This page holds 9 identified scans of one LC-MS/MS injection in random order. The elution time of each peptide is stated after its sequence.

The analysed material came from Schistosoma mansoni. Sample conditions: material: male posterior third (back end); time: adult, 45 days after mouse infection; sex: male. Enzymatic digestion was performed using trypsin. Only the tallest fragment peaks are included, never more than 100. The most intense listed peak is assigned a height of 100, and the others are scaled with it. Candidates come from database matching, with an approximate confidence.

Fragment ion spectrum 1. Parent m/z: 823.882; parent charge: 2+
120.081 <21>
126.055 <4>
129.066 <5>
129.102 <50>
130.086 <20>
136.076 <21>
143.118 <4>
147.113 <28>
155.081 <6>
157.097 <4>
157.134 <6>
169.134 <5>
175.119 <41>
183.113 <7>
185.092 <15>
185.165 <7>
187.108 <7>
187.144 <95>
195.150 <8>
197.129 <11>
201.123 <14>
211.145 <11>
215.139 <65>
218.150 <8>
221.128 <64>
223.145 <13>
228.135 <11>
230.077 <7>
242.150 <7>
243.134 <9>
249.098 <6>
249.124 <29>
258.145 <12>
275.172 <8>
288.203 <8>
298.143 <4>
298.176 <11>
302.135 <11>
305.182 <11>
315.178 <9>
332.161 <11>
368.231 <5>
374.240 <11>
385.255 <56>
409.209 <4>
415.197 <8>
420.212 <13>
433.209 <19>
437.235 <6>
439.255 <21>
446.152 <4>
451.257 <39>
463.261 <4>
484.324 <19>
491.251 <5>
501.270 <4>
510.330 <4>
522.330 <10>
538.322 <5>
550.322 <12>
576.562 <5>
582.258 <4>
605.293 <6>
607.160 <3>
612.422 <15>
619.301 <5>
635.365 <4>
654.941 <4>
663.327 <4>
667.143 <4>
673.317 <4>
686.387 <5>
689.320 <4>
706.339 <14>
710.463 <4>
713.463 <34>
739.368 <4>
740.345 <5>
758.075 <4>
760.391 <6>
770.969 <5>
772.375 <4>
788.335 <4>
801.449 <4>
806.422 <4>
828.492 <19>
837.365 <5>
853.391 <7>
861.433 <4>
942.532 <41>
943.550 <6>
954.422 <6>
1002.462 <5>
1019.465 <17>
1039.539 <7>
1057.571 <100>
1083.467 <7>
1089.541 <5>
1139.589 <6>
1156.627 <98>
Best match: TFTTIETM(+15.99)TNAN(+0.98)SAK
Certainty: almost certain, 99%
Fragment matches: 120.08 is F immonium; 129.10 is y1-H2O; 130.09 is y1-NH3; 147.11 is y1; 201.12 is y2-NH3; 218.15 is y2; 221.13 is a2; 249.12 is b2; 305.18 is y3; 332.16 is b3-H2O; 420.21 is y4; 433.21 is b4-H2O; 491.25 is y5; 605.29 is y6; 689.32 is y7-NH3; 706.34 is y7; 954.42 is y9; 1019.47 is y10-CH4SO; 1083.47 is y10
RT: 55.1 min

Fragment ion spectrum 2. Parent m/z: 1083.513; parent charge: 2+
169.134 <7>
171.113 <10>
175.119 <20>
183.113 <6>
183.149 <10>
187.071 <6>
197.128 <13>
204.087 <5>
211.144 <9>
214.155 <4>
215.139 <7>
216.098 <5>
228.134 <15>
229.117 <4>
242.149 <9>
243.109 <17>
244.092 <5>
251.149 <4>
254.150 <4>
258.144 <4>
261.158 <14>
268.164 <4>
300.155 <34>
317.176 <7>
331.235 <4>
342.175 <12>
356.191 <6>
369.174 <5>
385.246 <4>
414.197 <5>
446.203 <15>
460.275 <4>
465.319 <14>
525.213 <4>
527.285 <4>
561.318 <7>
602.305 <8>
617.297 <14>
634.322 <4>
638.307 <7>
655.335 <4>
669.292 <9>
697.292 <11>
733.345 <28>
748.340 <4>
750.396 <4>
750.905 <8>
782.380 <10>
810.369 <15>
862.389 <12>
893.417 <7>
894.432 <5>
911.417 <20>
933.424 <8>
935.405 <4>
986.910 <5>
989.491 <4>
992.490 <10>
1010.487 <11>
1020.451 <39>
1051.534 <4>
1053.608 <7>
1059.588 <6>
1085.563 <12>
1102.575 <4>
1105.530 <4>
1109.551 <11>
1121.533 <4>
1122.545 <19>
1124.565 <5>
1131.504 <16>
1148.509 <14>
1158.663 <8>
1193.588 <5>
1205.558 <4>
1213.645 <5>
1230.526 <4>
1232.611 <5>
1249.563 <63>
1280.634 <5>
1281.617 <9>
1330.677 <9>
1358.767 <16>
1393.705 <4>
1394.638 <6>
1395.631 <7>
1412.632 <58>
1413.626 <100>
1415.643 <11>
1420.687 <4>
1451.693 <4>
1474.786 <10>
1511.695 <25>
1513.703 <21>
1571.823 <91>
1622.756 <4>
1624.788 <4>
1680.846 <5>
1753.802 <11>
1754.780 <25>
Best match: IGEINQVYTQSAEMRPLGC(+57.02)
Certainty: almost certain, 99%
Fragment matches: 171.11 is b2; 268.16 is int(PLG); 300.16 is b3; 342.18 is int(NQV); 356.19 is int(INQ); 414.20 is int(GEIN); 446.20 is y4; 527.29 is b5; 602.31 is y5; 638.31 is b6-NH3; 655.34 is b6; 733.35 is y6; 862.39 is y7; 933.42 is y8; 1020.45 is y9; 1131.50 is y10-NH3; 1148.51 is y10; 1249.56 is y11; 1394.64 is y12-H2O; 1395.63 is y12-H2O iso1; 1412.63 is y12; 1511.70 is y13; 1753.80 is y15
RT: 125.9 min

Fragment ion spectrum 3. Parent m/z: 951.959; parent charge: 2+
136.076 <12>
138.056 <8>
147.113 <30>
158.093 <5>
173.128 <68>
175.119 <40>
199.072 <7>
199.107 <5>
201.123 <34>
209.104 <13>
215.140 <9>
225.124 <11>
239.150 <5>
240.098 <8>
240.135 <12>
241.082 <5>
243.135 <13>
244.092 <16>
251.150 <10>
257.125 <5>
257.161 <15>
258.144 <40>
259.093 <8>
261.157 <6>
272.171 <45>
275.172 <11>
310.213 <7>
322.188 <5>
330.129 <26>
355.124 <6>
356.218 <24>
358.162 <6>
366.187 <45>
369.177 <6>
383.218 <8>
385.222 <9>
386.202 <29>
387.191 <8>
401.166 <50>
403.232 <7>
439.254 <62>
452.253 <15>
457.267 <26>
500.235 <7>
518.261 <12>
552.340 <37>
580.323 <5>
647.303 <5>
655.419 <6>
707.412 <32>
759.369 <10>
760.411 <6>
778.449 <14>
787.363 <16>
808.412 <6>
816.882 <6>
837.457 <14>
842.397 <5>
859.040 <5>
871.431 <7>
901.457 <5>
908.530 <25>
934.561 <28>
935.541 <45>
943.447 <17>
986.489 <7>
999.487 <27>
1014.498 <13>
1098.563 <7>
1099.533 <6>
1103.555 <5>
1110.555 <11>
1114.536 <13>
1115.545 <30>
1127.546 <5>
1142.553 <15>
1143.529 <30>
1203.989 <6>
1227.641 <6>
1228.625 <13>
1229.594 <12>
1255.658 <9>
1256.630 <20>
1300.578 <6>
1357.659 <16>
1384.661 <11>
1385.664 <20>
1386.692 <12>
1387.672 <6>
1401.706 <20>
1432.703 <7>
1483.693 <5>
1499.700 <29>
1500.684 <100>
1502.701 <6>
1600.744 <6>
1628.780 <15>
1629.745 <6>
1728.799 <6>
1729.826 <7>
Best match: SIADDERLNQ(+0.98)LEDQQK
Certainty: highly likely, 90%
Runners-up: SIADDERLN(+0.98)QLEDQQK (less likely, 5%)
The fragments leave the site open.
Fragment matches (best match): 147.11 is y1; 173.13 is a2; 201.12 is b2; 257.16 is y2-H2O; 258.14 is y2-NH3; 275.17 is y2; 358.16 is int(LED); 369.18 is b4-H2O; 385.22 is y3-H2O; 386.20 is y3-NH3; 387.19 is b4; 403.23 is y3; 518.26 is y4; 647.30 is y5; 759.37 is a7; 787.36 is b7; 871.43 is y7-H2O; 943.45 is precursor-NH3++; 986.49 is a9; 1014.50 is b9; 1098.56 is y9-H2O; 1099.53 is y9-NH3; 1115.55 is a10; 1143.53 is b10; 1228.63 is a11; 1256.63 is b11; 1357.66 is a12; 1384.66 is y11-NH3; 1385.66 is b12; 1401.71 is y11; 1499.70 is y12-NH3; 1500.68 is b13
RT: 74.7 min

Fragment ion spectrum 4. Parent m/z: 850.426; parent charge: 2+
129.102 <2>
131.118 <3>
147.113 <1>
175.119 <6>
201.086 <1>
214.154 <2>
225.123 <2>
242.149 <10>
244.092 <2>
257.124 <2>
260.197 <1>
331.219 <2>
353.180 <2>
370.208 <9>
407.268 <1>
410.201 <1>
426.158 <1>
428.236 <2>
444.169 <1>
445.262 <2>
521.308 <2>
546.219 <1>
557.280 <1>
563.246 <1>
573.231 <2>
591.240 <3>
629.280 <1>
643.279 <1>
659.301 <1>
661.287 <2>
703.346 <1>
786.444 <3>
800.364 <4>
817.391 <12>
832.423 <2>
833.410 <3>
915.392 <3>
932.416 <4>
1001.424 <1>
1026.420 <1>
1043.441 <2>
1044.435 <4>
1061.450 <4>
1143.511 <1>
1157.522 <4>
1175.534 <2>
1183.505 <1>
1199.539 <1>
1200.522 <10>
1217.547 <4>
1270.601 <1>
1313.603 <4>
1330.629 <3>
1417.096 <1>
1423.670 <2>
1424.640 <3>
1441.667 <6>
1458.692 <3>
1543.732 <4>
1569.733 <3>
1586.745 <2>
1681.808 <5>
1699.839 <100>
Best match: LQQIGVEN(+0.98)NEENRR
Certainty: almost certain, 99%
Fragment matches: 175.12 is y1; 214.15 is a2; 225.12 is b2-NH3; 242.15 is b2; 331.22 is y2; 353.18 is b3-NH3; 370.21 is b3; 428.24 is y3-NH3; 445.26 is y3; 557.28 is y4-NH3; 703.35 is y5; 800.36 is y6-NH3; 817.39 is y6; 915.39 is y7-NH3; 932.42 is y7; 1043.44 is y8-H2O; 1044.44 is y8-NH3; 1061.45 is y8; 1199.54 is y10-H2O; 1200.52 is y10-NH3; 1217.55 is y10; 1313.60 is y11-NH3; 1330.63 is y11; 1441.67 is y12-NH3; 1458.69 is y12; 1569.73 is y13-NH3; 1586.75 is y13; 1699.84 is precursor
RT: 34.0 min

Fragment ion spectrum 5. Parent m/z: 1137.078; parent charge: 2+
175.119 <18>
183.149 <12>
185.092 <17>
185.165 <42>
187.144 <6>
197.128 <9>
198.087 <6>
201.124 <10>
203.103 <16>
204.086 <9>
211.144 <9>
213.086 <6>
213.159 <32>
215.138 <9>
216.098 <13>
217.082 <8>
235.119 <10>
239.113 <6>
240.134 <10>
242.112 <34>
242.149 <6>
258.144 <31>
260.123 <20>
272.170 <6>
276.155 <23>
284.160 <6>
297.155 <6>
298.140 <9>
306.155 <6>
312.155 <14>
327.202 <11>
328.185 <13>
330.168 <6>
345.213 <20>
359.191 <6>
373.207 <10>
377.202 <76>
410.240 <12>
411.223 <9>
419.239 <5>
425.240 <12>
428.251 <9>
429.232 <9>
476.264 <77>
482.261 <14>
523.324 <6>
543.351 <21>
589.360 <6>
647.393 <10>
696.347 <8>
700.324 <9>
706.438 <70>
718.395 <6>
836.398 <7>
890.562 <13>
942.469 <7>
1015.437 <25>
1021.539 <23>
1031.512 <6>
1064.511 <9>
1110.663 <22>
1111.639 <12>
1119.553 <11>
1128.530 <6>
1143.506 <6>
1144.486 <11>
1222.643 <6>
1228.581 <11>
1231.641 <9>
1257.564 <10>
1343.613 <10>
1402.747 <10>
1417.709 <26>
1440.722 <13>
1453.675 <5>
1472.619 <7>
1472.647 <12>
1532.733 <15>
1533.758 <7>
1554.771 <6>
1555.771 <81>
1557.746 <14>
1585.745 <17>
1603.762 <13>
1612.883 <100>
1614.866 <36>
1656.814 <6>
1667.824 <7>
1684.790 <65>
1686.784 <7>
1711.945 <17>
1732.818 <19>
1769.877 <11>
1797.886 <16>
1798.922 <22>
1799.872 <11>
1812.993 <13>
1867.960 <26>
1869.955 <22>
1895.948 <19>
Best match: LVNTLQ(+0.98)ADADRLEDELVTEK
Certainty: almost certain, 99%
Fragment matches: 185.17 is a2; 213.16 is b2; 258.14 is y2-H2O; 276.16 is y2; 327.20 is b3; 359.19 is y3-H2O; 377.20 is y3; 410.24 is b4-H2O; 411.22 is b4-NH3; 428.25 is b4; 476.26 is y4; 523.32 is b5-H2O; 589.36 is y5; 718.40 is y6; 1231.64 is y10; 1417.71 is y12; 1440.72 is b13; 1532.73 is y13; 1555.77 is b14; 1585.75 is y14-H2O; 1603.76 is y14; 1684.79 is b15; 1732.82 is y15; 1769.88 is a16; 1797.89 is b16
RT: 154.6 min

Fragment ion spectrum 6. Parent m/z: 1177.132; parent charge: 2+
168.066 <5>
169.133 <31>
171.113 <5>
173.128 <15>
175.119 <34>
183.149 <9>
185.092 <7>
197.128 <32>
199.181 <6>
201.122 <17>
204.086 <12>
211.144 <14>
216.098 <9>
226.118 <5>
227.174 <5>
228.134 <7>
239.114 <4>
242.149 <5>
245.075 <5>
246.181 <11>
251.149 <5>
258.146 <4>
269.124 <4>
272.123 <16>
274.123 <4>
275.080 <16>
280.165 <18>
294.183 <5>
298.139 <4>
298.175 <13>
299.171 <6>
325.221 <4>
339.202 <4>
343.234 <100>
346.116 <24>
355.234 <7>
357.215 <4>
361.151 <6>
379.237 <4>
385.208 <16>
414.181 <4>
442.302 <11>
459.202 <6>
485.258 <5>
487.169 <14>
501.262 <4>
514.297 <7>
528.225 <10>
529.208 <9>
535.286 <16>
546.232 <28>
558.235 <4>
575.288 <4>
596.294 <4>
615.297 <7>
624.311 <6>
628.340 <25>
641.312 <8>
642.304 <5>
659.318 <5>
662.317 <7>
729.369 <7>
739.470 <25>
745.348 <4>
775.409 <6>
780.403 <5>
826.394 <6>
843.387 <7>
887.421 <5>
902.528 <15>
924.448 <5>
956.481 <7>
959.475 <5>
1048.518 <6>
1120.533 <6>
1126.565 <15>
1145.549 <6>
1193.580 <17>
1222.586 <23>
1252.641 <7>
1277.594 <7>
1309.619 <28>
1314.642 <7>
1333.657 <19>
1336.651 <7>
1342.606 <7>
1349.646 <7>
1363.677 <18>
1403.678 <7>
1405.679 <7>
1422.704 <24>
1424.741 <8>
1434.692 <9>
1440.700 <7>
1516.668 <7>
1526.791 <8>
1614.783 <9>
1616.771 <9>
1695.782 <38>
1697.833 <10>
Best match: SLC(+57.02)NALLN(+0.98)NLHTVYPLSVPVK
Certainty: highly likely, 85%
Runners-up: SLC(+57.02)NALLNN(+0.98)LHTVYPLSVPVK (less likely, 15%)
The fragments leave the site open.
Fragment matches (best match): 173.13 is a2; 201.12 is b2; 246.18 is y2; 280.17 is int(PLS-H2O); 298.18 is int(PLS); 299.17 is int(NAL); 325.22 is y3-H2O; 343.23 is y3; 346.12 is int(C(+57.02)NA); 361.15 is b3; 442.30 is y4; 459.20 is int(LC(+57.02)NA); 528.23 is b5-H2O; 529.21 is b5-NH3; 546.23 is b5; 641.31 is b6-H2O; 659.32 is b6; 739.47 is y7; 887.42 is b8; 902.53 is y8; 956.48 is b17++; 1434.69 is b13-NH3; 1614.78 is b14
RT: 168.1 min

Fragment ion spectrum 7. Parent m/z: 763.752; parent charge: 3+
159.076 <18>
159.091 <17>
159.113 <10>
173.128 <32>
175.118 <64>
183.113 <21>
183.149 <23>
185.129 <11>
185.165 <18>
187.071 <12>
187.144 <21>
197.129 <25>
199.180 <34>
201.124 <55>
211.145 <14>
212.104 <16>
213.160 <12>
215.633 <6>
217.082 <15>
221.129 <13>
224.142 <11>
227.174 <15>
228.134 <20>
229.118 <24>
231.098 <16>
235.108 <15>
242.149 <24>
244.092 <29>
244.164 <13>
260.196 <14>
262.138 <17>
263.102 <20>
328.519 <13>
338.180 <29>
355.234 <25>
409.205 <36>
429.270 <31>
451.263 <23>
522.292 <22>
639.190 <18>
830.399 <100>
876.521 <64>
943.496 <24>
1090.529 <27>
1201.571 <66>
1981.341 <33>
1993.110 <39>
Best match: VTHLYTDLSNGLVLLQLFDK
Certainty: almost certain, 99%
Fragment matches: 173.13 is a2; 183.11 is b2-H2O; 185.17 is int(LV-CO); 199.18 is int(LL-CO); 201.12 is b2; 213.16 is int(LV); 217.08 is int(TD); 227.17 is int(LL); 229.12 is int(DL); 235.11 is int(FD-CO); 242.15 is int(LQ); 262.14 is y2; 263.10 is int(FD); 338.18 is b3; 355.23 is int(LLQ); 409.21 is y3; 451.26 is b4; 522.29 is y4; 830.40 is b7; 876.52 is y7; 943.50 is b8; 1201.57 is b11
RT: 198.9 min

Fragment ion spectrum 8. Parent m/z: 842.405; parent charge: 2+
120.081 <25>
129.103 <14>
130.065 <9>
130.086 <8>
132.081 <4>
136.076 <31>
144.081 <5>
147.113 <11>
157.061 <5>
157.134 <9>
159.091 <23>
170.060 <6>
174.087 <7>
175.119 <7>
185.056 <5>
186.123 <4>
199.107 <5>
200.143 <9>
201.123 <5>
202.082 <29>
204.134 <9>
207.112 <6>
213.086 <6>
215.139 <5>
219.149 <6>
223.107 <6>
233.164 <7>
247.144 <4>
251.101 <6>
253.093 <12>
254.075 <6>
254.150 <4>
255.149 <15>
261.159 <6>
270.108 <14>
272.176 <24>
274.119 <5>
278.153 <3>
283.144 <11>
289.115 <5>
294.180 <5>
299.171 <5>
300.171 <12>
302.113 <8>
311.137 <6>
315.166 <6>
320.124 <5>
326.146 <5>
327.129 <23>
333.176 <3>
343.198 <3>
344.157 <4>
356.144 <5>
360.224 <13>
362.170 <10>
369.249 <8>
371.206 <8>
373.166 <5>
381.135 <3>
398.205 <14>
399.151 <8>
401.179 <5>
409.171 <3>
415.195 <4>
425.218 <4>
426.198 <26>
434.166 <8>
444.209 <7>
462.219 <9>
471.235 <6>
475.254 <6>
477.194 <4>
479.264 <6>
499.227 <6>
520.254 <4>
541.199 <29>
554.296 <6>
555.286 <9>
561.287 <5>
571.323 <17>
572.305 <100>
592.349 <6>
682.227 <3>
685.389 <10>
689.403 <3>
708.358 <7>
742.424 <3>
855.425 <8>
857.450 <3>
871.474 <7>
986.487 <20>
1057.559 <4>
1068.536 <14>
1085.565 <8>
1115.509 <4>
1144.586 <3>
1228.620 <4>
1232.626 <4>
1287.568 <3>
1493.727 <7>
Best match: NSSYFVDWIPN(+0.98)NVK
Certainty: highly likely, 95%
Fragment matches: 120.08 is F immonium; 129.10 is y1-H2O; 130.09 is y1-NH3; 136.08 is Y immonium; 147.11 is y1; 159.09 is W immonium; 174.09 is a2; 185.06 is b2-NH3; 202.08 is b2; 289.12 is b3; 327.13 is int(PN(+0.98)N); 343.20 is y3-NH3; 360.22 is y3; 362.17 is int(FVD); 401.18 is int(VDW); 415.20 is int(DWI); 426.20 is int(PN(+0.98)NV); 434.17 is b4-H2O; 475.25 is y4; 572.31 is y5; 685.39 is y6; 871.47 is y7; 986.49 is y8; 1068.54 is y9-NH3; 1085.57 is y9; 1232.63 is y10
RT: 149.5 min

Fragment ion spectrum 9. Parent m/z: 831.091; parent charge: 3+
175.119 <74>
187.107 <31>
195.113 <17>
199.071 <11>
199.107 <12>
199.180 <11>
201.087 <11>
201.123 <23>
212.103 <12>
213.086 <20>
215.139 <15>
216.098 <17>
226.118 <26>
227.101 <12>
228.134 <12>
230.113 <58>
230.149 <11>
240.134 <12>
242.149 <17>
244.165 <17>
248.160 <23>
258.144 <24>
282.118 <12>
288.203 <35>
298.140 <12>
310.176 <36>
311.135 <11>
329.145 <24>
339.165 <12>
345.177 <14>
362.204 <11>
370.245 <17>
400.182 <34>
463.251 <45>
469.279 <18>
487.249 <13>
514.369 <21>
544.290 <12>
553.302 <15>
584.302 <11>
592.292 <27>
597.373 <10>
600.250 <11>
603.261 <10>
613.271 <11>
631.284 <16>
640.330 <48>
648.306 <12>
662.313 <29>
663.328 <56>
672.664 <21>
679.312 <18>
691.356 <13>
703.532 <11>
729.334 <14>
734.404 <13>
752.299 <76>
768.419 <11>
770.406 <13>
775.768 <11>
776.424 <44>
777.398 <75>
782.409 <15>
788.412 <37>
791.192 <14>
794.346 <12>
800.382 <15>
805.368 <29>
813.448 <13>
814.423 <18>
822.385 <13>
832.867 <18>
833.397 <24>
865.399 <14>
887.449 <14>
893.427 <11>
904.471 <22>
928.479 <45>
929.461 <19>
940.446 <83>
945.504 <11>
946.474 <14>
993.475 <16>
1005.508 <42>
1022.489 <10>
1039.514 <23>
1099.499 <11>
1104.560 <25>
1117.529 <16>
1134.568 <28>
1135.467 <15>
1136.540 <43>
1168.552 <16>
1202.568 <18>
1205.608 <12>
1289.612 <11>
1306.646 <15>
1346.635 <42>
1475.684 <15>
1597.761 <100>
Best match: KIQQVDTDKETAQ(+0.98)TQLAETNTK
Certainty: almost certain, 98%
Fragment matches: 230.15 is y2-H2O; 248.16 is y2; 345.18 is y3-NH3; 362.20 is y3; 370.25 is b3; 463.25 is y4; 469.28 is int(IQQV); 584.30 is b10-H2O++; 592.29 is y5; 597.37 is b5; 663.33 is y6; 776.42 is y7; 782.41 is y14++; 813.45 is b7; 887.45 is y8-NH3; 904.47 is y8; 928.48 is b8; 1005.51 is y9; 1117.53 is y10-NH3; 1134.57 is y10; 1205.61 is y11; 1289.61 is y12-NH3; 1306.65 is y12
RT: 53.0 min